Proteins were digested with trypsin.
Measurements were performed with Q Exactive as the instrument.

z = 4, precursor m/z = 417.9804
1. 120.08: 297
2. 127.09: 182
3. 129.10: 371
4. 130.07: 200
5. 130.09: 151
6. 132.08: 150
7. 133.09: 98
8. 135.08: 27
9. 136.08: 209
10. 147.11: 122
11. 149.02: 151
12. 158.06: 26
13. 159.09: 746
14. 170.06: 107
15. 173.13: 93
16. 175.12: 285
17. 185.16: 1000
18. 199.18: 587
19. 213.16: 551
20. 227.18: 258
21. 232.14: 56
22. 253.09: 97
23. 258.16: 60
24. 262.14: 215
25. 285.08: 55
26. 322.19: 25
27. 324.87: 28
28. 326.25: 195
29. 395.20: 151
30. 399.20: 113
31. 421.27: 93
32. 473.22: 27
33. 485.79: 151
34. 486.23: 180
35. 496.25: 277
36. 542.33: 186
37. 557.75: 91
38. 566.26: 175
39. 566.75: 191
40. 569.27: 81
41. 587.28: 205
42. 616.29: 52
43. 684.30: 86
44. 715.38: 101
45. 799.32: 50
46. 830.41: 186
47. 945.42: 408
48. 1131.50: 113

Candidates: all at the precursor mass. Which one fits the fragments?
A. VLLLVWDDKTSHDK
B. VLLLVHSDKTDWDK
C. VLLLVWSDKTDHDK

VLLLVWDDKTSHDK (A).

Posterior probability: 0.99
What each peak is:
185.16  a2+
159.09  W immonium
199.18  int LL-CO
213.16  b2+
945.42  y8+
129.10  y1-H2O+
227.18  int LL
262.14  y2+
587.28  y5+
326.25  b3+
830.41  y7+
486.23  y4+
566.26  y9++
130.09  y1-NH3+
147.11  y1+
399.20  y3+
1131.50  y9+
715.38  y6+
253.09  int HD
557.75  y9-NH3++
569.27  y5-H2O+
473.22  y8++